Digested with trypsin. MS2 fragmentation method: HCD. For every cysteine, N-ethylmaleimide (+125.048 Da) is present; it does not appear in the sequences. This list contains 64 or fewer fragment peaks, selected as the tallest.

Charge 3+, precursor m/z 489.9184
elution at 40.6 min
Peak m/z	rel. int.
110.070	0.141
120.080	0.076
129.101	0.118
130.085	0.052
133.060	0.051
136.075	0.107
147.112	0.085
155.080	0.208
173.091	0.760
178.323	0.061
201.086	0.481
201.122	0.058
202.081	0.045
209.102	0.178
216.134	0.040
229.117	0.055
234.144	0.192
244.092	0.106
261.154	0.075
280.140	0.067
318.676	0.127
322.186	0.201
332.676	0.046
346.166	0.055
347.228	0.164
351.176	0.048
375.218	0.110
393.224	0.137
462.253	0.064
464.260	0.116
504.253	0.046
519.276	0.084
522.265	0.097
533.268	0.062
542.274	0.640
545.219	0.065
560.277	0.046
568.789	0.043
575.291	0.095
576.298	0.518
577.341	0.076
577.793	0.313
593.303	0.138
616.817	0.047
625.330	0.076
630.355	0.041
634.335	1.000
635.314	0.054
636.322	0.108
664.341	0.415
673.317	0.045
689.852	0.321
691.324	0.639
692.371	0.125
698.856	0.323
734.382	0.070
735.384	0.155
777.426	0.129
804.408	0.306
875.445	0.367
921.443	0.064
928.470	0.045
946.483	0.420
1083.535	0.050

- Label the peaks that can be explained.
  {"147.112": "y1 +K", "234.144": "y2 +S", "347.228": "y3 +L", "462.253": "y4 +D", "519.276": "y5 +G", "576.298": "y6 +G", "691.324": "y7 +D", "346.166": "y7++", "804.408": "y8 +L", "875.445": "y9 +A", "946.483": "y10 +A", "1083.535": "y11 +H", "542.274": "y11++", "577.793": "y12++ +A", "634.335": "y13++ +L", "698.856": "y14++ +E", "201.086": "b2 +AE", "522.265": "b5 +LAH", "593.303": "b6 +A", "664.341": "b7 +A", "332.676": "b7++", "777.426": "b8 +L", "129.101": "y1-H2O", "130.085": "y1-NH3", "216.134": "y2-H2O", "280.140": "y6-NH3++", "673.317": "y7-H2O", "928.470": "y10-H2O", "533.268": "y11-H2O++", "568.789": "y12-H2O++", "625.330": "y13-H2O++", "689.852": "y14-H2O++", "504.253": "b5-H2O", "575.291": "b6-H2O", "173.091": "a2", "201.122": "int LS", "209.102": "int AH", "229.117": "int LD", "322.186": "int LAH", "351.176": "int AHAA", "393.224": "int LAHA", "110.070": "immonium H"}

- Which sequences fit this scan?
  {"AELAHAALDGGDLSK": 0.99}

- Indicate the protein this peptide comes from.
  DNA repair protein rad5 (AAT19DRAFT_8679, A0A2T0AHW6, Rhodotorula toruloides), residues 939 to 953 (other genes whose proteins hold it: 1).

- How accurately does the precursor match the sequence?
  Using the theoretical m/z of 489.9195, one obtains an error of -2.1 ppm.